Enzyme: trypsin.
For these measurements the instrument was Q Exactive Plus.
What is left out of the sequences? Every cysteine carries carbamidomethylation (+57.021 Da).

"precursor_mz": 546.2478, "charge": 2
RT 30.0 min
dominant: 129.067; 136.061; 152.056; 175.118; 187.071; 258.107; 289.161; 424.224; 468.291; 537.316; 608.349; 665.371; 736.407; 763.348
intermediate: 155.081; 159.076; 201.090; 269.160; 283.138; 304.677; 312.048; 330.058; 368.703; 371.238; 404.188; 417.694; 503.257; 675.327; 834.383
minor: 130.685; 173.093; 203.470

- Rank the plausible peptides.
  1) AGEAGAS(+79.97)PPVR (0.99)

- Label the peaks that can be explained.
  - y(4), 468.291
- y(7)-H3PO4, 665.371
- y(8)-H3PO4, 736.407
- b(3), 258.107
- b(2), 129.067
- y(7), 763.348
- y(6)-H3PO4, 608.349
- int(GE), 187.071
- y(1), 175.118
- y(5)-H3PO4, 537.316
- y(8), 834.383
- y(5)-H3PO4(2+), 269.160
- y(3), 371.238
- y(6)-H3PO4(2+), 304.677
- y(8)-H3PO4(2+), 368.703
- int(GE-CO), 159.076
- y(8)(2+), 417.694

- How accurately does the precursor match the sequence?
  Calculated m/z: 546.2477; error: +0.2 ppm.

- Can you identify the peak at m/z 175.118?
  Ion: y(1). m/z: 175.118. Corresponds to the last residue (R), charge 1+.

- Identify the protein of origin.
  Beta-2-syntrophin (SNTB2, Q13425), residues 104 to 114.